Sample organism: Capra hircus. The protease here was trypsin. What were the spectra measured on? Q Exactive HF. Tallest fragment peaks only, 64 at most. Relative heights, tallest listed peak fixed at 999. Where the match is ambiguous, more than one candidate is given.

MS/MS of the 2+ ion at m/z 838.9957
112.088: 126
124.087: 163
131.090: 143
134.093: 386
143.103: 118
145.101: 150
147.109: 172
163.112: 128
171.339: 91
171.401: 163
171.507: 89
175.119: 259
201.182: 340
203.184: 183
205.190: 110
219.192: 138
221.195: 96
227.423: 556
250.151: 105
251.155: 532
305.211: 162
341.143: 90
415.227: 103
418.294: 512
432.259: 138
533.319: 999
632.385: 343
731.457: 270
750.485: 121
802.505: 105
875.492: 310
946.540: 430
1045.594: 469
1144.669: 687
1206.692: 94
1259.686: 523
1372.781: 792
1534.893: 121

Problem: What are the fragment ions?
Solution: 175.119: y1 | 432.259: y4 | 875.492: y9 | 1045.594: y11 | 1144.669: y12 | 1259.686: y13 | 418.294: b1 | 533.319: b2 | 632.385: b3 | 731.457: b4 | 802.505: b5 | 946.540: b7 | 415.227: y4-NH3 | 112.088: imm R-NH3 | 305.211: intact tag

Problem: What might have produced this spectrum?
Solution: [+304.2054]-LDVVAGSVTVLSGR
Certainty: 0.99
Could also be: none in contention

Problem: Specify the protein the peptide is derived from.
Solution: EMILIN-1 (EMILIN1, A0A452FD31), residues 370 to 383.

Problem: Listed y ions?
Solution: y1, y4, y9, y11, y12 and y13.

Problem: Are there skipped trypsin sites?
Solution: No missed cleavages.